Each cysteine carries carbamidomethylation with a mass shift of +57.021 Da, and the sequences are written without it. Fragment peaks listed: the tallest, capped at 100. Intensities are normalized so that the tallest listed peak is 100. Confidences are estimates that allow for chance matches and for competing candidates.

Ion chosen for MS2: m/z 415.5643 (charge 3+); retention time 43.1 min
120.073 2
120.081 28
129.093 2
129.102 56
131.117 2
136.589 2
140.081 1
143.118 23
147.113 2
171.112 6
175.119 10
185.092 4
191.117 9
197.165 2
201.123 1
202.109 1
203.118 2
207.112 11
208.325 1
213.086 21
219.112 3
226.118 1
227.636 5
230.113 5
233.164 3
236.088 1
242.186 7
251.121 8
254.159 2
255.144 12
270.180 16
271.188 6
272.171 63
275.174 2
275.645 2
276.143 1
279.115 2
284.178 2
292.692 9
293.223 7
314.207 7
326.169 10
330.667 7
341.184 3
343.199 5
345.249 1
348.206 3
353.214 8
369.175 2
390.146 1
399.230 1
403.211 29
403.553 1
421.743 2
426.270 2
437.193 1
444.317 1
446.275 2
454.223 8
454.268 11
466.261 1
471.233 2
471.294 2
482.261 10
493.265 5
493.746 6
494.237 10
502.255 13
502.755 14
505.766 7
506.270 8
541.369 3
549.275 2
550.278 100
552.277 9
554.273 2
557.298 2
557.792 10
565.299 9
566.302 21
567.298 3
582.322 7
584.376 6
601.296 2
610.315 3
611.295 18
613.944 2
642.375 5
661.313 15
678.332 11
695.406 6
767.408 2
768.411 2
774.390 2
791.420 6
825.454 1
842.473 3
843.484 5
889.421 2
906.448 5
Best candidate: IKPDLQFMPR
Estimated confidence: very strong, 99%
Runners-up: none close
Formula: C57H93N15O14S | Precursor mass error: -2.9 ppm | Bonds covered: 9 of 9 | From protein: Cadherin-8 (CDH8, P55286) | Residues: 700-709 | Neutral mass: 1243.671 Da | Residues the ladder does not order: none
Identified fragments:
120.081: immonium F
136.589: y2^2+
175.119: y1
185.092: int(PD-28)
202.109: y3^2+
213.086: int(PD)
227.636: b4^2+
242.186: b2
251.121: int(FM-28)
254.159: y2-18
255.144: y2-17
272.171: y2
275.174: b5-18^2+
275.645: y4^2+
279.115: int(FM)
284.178: b5^2+
326.169: int(PDL)
341.184: int(KPD)
348.206: b6^2+
403.211: y3
421.743: b7^2+
426.270: a4
454.268: b4
493.746: y8-17^2+
502.255: y8^2+
502.755: y8^2+ M+1
550.278: y4
557.298: y9-18^2+
557.792: y9-17^2+
566.302: y9^2+
601.296: int(PDLQF)
661.313: y5-17
678.332: y5
695.406: b6
774.390: y6-17
791.420: y6
825.454: b7-17
842.473: b7
889.421: y7-17
906.448: y7

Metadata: Sample species: Homo sapiens. The fragmentation method was HCD.